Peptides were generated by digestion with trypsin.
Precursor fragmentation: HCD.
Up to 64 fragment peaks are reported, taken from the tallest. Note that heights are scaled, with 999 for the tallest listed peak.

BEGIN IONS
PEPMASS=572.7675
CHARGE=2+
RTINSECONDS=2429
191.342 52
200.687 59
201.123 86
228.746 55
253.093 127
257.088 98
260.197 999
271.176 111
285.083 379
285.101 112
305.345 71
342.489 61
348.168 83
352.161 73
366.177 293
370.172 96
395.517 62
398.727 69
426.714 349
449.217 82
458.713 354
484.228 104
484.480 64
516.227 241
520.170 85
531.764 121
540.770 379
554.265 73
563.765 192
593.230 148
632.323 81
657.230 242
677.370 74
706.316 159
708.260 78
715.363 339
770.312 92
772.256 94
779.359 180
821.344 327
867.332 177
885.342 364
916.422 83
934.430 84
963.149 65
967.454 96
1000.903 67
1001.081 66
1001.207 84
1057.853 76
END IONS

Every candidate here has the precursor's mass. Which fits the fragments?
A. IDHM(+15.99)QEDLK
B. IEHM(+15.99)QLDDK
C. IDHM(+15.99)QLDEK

The answer is A.

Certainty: very high, 99%
Interpreted peaks:
mz,ion
201.123,a2
253.093,int(DH)
260.197,y2
285.101,int(HM(+15.99))
348.168,b3-H2O
366.177,b3
426.714,y7-CH4SO++
449.217,b4-CH4SO
458.713,y7++
484.228,y8-CH4SO++
516.227,y8++
520.170,int(M(+15.99)QED)
540.770,precursor-CH4SO++
563.765,precursor-H2O++
632.323,y5
706.316,b6-CH4SO
715.363,y6-CH4SO
770.312,b6
779.359,y6
821.344,b7-CH4SO
867.332,b7-H2O
885.342,b7
916.422,y7
934.430,b8-CH4SO